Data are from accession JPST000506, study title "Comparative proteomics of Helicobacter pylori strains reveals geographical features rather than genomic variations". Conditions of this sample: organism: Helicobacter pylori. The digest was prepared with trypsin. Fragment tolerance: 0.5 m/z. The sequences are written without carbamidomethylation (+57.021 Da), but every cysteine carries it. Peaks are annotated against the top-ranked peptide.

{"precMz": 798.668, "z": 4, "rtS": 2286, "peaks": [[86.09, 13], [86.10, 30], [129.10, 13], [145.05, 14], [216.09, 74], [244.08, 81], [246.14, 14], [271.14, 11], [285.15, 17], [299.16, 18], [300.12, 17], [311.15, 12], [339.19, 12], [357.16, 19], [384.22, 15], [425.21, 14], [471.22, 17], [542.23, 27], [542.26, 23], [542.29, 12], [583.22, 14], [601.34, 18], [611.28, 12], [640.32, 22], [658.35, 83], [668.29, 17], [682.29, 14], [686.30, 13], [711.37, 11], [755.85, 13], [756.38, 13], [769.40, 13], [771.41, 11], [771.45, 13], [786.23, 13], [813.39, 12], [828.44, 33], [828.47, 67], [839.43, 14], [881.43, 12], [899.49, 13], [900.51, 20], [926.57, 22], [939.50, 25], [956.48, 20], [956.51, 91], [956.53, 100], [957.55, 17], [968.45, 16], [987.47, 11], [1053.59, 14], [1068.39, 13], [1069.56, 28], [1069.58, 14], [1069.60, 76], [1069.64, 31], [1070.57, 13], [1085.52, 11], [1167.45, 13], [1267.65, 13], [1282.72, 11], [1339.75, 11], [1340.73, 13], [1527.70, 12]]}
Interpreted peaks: 601.34 y5+ | 900.51 y17++ | 956.53 y18++ | 711.37 b6+ | 839.43 b7+ | 968.45 b8+ | 640.32 b11++ | 1339.75 b25++ | 271.14 y2-NH3+ | 384.22 y3-NH3+ | 86.10 imm. L/I
Possible sequences:
1. ISFSYLKEVLVIM[+15.9949]CTGGVSASGFKSLLLR, probability 90%
PTMs: oxidation on M13; Chemical formula: C145H239N35O41S2; Theoretical neutral mass: 3190.7134 Da; Backbone bonds with an ion: 7 of 28; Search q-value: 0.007; From protein: Glycosyltransferase (HP0102, A0A0S2Q0X0); Location: 188-216; Protein's organism: Helicobacter pylori